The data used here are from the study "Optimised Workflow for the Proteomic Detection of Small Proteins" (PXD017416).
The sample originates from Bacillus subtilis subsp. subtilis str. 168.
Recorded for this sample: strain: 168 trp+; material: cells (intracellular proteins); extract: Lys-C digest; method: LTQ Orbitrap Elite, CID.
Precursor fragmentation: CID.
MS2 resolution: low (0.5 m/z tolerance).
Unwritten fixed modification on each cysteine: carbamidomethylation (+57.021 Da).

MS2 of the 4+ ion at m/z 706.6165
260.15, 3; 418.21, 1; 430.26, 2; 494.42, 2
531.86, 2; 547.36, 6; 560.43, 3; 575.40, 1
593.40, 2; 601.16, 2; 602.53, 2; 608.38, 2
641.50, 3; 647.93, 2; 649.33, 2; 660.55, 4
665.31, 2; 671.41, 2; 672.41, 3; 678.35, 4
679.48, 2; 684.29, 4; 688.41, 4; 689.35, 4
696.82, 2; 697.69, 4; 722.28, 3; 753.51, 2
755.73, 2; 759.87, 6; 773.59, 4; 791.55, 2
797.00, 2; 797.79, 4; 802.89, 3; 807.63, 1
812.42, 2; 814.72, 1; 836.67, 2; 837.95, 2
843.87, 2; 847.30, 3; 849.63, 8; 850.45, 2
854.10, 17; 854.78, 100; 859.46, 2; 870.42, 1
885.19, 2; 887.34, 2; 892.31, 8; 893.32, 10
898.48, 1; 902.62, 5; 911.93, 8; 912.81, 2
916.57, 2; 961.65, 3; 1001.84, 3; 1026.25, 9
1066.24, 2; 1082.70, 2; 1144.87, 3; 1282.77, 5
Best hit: DPIHRQAPSFDQLSTEVEILETGIK (prob. 98%)
Modifications: none
Error: -2.9 ppm
Matched intensity: 21%
Backbone bonds with an ion: 9 of 24
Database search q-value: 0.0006
Protein match: ATP synthase subunit beta (atpD, P37809)
Protein positions: 116-140
Organism: Bacillus subtilis
Precursor neutral mass: 2822.437 Da
Ion assignments:
| m/z | ion |
|---|---|
| 893.32 | b24^3 |
| 1026.25 | b18^2 |
| 849.63 | b23-H2O^3 |
| 547.36 | y5 |
| 902.62 | y8 |
| 1282.77 | b23^2 |
| 773.59 | y7 |
| 660.55 | y6 |
| 260.15 | y2 |
| 1001.84 | y9 |
| 961.65 | b17^2 |
| 797.00 | b14^2 |
| 837.95 | y15^2 |